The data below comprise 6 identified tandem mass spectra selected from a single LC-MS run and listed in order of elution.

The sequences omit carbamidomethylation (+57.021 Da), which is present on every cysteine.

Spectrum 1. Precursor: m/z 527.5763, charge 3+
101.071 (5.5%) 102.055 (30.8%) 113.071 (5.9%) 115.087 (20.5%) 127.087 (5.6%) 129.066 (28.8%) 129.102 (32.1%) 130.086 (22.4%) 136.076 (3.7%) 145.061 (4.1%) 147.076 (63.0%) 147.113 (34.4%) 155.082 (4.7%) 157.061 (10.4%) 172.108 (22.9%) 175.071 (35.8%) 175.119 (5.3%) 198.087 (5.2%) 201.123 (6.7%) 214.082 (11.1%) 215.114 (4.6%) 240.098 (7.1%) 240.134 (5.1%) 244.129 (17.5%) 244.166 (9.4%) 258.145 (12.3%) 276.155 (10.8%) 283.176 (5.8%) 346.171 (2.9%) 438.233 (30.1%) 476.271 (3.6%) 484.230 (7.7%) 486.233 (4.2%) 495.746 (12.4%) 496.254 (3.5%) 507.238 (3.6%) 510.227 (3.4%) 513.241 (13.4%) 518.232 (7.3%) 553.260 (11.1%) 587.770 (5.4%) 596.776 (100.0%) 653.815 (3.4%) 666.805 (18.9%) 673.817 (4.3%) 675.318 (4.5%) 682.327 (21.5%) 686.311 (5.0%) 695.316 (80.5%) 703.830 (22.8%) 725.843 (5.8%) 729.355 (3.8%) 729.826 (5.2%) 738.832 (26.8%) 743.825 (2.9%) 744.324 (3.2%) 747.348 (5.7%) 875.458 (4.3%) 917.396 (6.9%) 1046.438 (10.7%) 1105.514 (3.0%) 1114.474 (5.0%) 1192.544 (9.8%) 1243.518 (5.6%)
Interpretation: SSGR[Deamidated]SDDNRESLEK
ID confidence: very high, 99%
Error: -0.2 ppm
Matched intensity: 69%
Cleavages seen: 10 of 13
Matched peaks: [(147.11, "y1 +K"), (276.16, "y2 +E"), (476.27, "y4 +SL"), (875.46, "y7 +NRE"), (438.23, "y7 2+"), (495.75, "y8 2+ +D"), (1105.51, "y9 +D"), (553.26, "y9 2+"), (1192.54, "y10 +S"), (596.78, "y10 2+"), (675.32, "y11 2+ +R[Deamidated]"), (703.83, "y12 2+ +G"), (747.35, "y13 2+ +S"), (175.07, "b2 +SS"), (129.10, "y1-H2O"), (130.09, "y1-NH3"), (258.15, "y2-H2O"), (587.77, "y10-H2O 2+"), (666.81, "y11-NH3 2+"), (695.32, "y12-NH3 2+"), (738.83, "y13-NH3 2+"), (157.06, "b2-H2O"), (214.08, "b3-H2O"), (147.08, "a2"), (145.06, "int. SG"), (201.12, "int. SL"), (215.11, "int. GR[Deamidated]"), (102.06, "E immonium")]

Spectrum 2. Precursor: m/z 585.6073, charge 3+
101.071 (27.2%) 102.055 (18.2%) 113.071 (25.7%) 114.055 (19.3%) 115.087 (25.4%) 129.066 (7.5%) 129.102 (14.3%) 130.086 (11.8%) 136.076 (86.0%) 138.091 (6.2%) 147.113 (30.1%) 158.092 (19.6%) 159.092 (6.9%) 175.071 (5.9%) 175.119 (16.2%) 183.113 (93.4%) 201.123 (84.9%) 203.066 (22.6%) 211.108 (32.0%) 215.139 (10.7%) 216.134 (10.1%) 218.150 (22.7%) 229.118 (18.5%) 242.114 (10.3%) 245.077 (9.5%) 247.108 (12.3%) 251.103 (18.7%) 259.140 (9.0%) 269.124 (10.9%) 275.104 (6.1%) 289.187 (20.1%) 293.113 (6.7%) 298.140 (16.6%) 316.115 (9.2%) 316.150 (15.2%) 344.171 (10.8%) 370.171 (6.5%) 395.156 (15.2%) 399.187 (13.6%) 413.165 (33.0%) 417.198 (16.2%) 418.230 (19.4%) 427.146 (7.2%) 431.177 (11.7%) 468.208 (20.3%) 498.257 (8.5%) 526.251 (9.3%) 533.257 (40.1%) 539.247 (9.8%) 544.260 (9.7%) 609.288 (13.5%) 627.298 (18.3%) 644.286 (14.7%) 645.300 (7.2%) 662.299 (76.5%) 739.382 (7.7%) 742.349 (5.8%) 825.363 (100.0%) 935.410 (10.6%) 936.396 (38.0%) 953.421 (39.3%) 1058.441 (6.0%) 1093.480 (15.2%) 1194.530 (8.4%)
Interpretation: EVSDLTR[Deamidated]QYEDEAAK
ID confidence: very high, 99%
Error: -0.3 ppm
Matched intensity: 71%
Cleavages seen: 12 of 14
Matched peaks: [(147.11, "y1 +K"), (218.15, "y2 +A"), (289.19, "y3 +A"), (418.23, "y4 +E"), (533.26, "y5 +D"), (662.30, "y6 +E"), (825.36, "y7 +Y"), (953.42, "y8 +Q"), (229.12, "b2 +EV"), (316.15, "b3 +S"), (431.18, "b4 +D"), (544.26, "b5 +L"), (129.10, "y1-H2O"), (130.09, "y1-NH3"), (644.29, "y6-H2O"), (935.41, "y8-H2O"), (936.40, "y8-NH3"), (468.21, "y8-H2O 2+"), (1093.48, "y9-NH3"), (1194.53, "y10-NH3"), (211.11, "b2-H2O"), (298.14, "b3-H2O"), (413.17, "b4-H2O"), (526.25, "b5-H2O"), (627.30, "b6-H2O"), (102.06, "a1"), (201.12, "a2"), (175.07, "int. SD-CO"), (203.07, "int. SD"), (215.14, "int. LT"), (245.08, "int. ED"), (259.14, "int. TR[Deamidated]"), (275.10, "int. YE-H2O"), (293.11, "int. YE"), (316.12, "int. DEA"), (417.20, "int. SDLT"), (101.07, "Q immonium"), (136.08, "Y immonium")]

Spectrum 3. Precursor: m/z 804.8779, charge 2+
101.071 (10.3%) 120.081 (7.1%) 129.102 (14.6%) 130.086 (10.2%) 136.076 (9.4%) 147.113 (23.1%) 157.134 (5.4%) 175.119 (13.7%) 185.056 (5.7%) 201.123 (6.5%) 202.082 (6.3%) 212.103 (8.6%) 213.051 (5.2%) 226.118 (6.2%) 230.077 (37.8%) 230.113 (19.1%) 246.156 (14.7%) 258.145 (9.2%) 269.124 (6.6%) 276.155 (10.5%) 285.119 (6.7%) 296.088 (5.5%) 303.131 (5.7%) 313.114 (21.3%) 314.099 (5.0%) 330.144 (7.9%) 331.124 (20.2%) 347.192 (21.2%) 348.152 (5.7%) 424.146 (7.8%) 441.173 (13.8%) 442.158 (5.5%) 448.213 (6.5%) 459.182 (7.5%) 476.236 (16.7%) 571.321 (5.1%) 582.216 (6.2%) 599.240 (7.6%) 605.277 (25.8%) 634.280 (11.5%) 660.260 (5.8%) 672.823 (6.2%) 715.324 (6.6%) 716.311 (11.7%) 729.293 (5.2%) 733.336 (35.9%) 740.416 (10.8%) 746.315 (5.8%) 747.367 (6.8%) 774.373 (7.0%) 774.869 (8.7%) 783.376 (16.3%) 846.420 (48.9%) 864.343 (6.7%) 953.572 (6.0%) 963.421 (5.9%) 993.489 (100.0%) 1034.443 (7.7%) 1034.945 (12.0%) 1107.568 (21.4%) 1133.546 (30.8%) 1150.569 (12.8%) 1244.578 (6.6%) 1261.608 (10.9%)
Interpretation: DNTQR[Deamidated]FLQEEAEK
ID confidence: very high, 99%
Error: -0.9 ppm
Matched intensity: 69%
Cleavages seen: 12 of 12
Matched peaks: [(147.11, "y1 +K"), (276.16, "y2 +E"), (347.19, "y3 +A"), (476.24, "y4 +E"), (605.28, "y5 +E"), (733.34, "y6 +Q"), (846.42, "y7 +L"), (993.49, "y8 +F"), (1150.57, "y9 +R[Deamidated]"), (747.37, "y12 2+ +NTQ"), (230.08, "b2 +DN"), (331.12, "b3 +T"), (459.18, "b4 +Q"), (129.10, "y1-H2O"), (130.09, "y1-NH3"), (258.15, "y2-H2O"), (715.32, "y6-H2O"), (716.31, "y6-NH3"), (1133.55, "y9-NH3"), (1261.61, "y10-NH3"), (213.05, "b2-NH3"), (313.11, "b3-H2O"), (314.10, "b3-NH3"), (441.17, "b4-H2O"), (442.16, "b4-NH3"), (599.24, "b5-NH3"), (746.32, "b6-NH3"), (202.08, "a2"), (303.13, "a3"), (212.10, "int. TQ-H2O"), (230.11, "int. TQ"), (101.07, "Q immonium"), (120.08, "F immonium")]

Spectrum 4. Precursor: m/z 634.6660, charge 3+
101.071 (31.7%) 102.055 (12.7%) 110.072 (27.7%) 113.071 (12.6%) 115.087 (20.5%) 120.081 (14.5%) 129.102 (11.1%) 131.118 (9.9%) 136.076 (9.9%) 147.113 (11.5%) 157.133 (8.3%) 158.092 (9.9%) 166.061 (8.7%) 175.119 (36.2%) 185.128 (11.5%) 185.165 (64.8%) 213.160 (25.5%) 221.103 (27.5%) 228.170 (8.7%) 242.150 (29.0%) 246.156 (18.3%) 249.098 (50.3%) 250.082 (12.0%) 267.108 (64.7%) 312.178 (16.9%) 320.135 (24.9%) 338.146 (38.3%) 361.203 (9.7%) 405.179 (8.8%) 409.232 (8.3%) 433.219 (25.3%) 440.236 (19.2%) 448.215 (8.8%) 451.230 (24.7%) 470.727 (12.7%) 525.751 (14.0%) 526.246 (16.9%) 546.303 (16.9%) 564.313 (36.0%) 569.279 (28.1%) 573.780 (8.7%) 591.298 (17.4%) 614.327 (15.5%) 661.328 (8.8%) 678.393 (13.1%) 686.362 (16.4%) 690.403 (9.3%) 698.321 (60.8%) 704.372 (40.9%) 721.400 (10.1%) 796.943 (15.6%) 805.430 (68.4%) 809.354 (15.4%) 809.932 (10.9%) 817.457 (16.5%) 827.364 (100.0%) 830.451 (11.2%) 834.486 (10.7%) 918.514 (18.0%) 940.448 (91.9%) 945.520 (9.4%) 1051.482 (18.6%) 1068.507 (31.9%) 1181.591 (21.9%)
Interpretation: EHALLR[Deamidated]LQLEEEQHR
ID confidence: very high, 99%
Error: +0.3 ppm
Matched intensity: 70%
Cleavages seen: 13 of 14
Matched peaks: [(175.12, "y1 +R"), (312.18, "y2 +H"), (440.24, "y3 +Q"), (569.28, "y4 +E"), (698.32, "y5 +E"), (827.36, "y6 +E"), (940.45, "y7 +L"), (470.73, "y7 2+"), (1068.51, "y8 +Q"), (1181.59, "y9 +L"), (591.30, "y9 2+"), (267.11, "b2 +EH"), (338.15, "b3 +A"), (451.23, "b4 +L"), (564.31, "b5 +L"), (721.40, "b6 +R[Deamidated]"), (361.20, "b6 2+"), (834.49, "b7 +L"), (158.09, "y1-NH3"), (809.35, "y6-H2O"), (405.18, "y6-H2O 2+"), (1051.48, "y8-NH3"), (525.75, "y8-H2O 2+"), (526.25, "y8-NH3 2+"), (661.33, "y10-NH3 2+"), (809.93, "y13-NH3 2+"), (249.10, "b2-H2O"), (320.14, "b3-H2O"), (433.22, "b4-H2O"), (546.30, "b5-H2O"), (704.37, "b6-NH3"), (817.46, "b7-NH3"), (409.23, "b7-NH3 2+"), (945.52, "b8-NH3"), (102.06, "a1"), (157.13, "int. AL-CO"), (185.13, "int. AL"), (242.15, "int. LQ"), (101.07, "Q immonium"), (110.07, "H immonium")]

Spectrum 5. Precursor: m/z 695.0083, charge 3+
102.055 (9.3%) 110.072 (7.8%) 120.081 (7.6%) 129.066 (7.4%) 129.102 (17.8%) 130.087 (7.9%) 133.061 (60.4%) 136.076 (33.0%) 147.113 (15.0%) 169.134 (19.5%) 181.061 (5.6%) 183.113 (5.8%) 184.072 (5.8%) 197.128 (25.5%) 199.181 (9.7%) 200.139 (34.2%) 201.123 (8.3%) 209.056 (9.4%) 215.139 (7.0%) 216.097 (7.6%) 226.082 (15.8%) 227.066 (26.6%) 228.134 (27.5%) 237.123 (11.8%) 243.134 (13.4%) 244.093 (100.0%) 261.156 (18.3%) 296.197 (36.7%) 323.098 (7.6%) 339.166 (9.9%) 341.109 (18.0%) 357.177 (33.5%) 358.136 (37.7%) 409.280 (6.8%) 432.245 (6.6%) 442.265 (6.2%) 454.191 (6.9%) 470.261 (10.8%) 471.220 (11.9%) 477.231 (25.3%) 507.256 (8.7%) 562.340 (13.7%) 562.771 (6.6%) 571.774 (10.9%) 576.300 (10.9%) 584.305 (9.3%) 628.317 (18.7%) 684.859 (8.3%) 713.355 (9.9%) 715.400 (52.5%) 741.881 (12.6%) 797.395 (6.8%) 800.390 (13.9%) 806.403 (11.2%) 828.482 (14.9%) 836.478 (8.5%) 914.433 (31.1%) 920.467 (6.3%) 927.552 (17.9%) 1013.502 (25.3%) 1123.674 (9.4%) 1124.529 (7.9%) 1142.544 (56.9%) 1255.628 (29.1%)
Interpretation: DQNLENLIEVNSHVSENK with an M+1 precursor
ID confidence: high, 90%
Matched intensity: 64%
Cleavages seen: 15 of 17
Matched peaks: [(147.11, "y1 +K"), (261.16, "y2 +N"), (477.23, "y4 +SE"), (576.30, "y5 +V"), (713.36, "y6 +H"), (800.39, "y7 +S"), (914.43, "y8 +N"), (1013.50, "y9 +V"), (507.26, "y9 2+"), (1142.54, "y10 +E"), (571.77, "y10 2+"), (1255.63, "y11 +I"), (628.32, "y11 2+"), (684.86, "y12 2+ +L"), (741.88, "y13 2+ +N"), (806.40, "y14 2+ +E"), (244.09, "b2 +DQ"), (358.14, "b3 +N"), (471.22, "b4 +L"), (129.10, "y1-H2O"), (130.09, "y1-NH3"), (1124.53, "y10-H2O"), (562.77, "y10-H2O 2+"), (797.40, "y14-H2O 2+"), (226.08, "b2-H2O"), (227.07, "b2-NH3"), (341.11, "b3-NH3"), (454.19, "b4-NH3"), (216.10, "a2"), (200.14, "int. NL-CO"), (215.14, "int. LE-CO"), (228.13, "int. NL"), (243.13, "int. LE"), (339.17, "int. NLE-H2O"), (357.18, "int. NLE"), (470.26, "int. LENL"), (102.06, "E immonium"), (110.07, "H immonium")]

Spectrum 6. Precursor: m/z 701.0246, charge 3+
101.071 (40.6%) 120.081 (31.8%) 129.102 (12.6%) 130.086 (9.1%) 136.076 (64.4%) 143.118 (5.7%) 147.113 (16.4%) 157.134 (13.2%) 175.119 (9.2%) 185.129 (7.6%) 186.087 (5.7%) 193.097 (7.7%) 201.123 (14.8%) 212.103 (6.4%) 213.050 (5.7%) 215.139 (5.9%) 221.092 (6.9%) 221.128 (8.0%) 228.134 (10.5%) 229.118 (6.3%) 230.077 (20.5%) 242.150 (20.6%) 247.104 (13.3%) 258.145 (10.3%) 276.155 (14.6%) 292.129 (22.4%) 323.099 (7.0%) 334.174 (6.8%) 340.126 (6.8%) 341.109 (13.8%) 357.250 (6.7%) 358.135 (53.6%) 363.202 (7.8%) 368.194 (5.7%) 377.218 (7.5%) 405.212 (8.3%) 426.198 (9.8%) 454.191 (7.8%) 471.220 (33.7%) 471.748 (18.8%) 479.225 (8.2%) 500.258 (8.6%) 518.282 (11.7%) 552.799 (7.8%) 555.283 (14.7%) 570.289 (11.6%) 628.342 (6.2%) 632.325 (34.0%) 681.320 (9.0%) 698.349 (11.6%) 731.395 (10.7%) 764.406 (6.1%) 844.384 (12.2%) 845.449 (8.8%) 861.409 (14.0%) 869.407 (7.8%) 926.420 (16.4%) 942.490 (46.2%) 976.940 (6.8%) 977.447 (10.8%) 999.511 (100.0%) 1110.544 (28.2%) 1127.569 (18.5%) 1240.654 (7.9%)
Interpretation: NN[Deamidated]QLVAGYLQGPNVNLEEK
ID confidence: high, 85%
Not ruled out: N[Deamidated]NQLVAGYLQGPNVNLEEK (very low, 15%)
Error: +1.5 ppm
Matched intensity: 77%
Cleavages seen: 14 of 18
Matched peaks, assuming the first: [(147.11, "y1 +K"), (276.16, "y2 +E"), (518.28, "y4 +LE"), (632.33, "y5 +N"), (731.40, "y6 +V"), (942.49, "y8 +PN"), (471.75, "y8 2+"), (999.51, "y9 +G"), (500.26, "y9 2+"), (1127.57, "y10 +Q"), (1240.65, "y11 +L"), (230.08, "b2 +NN[Deamidated]"), (358.14, "b3 +Q"), (471.22, "b4 +L"), (570.29, "b5 +V"), (698.35, "b7 +AG"), (861.41, "b8 +Y"), (129.10, "y1-H2O"), (130.09, "y1-NH3"), (258.15, "y2-H2O"), (1110.54, "y10-NH3"), (555.28, "y10-H2O 2+"), (213.05, "b2-NH3"), (340.13, "b3-H2O"), (341.11, "b3-NH3"), (454.19, "b4-NH3"), (681.32, "b7-NH3"), (844.38, "b8-NH3"), (186.09, "int. QG"), (193.10, "int. GY-CO"), (212.10, "int. PN"), (221.09, "int. GY"), (228.13, "int. NL"), (242.15, "int. QL"), (292.13, "int. AGY"), (334.17, "int. GYL"), (368.19, "int. GPNV"), (405.21, "int. YLQ"), (101.07, "Q immonium"), (136.08, "Y immonium")]

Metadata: Sample species: Homo sapiens. Experimental condition: material: saliva; clinical group: healthy; fraction: 7. Proteins were proteolysed with trypsin. Fragmentation technique: HCD.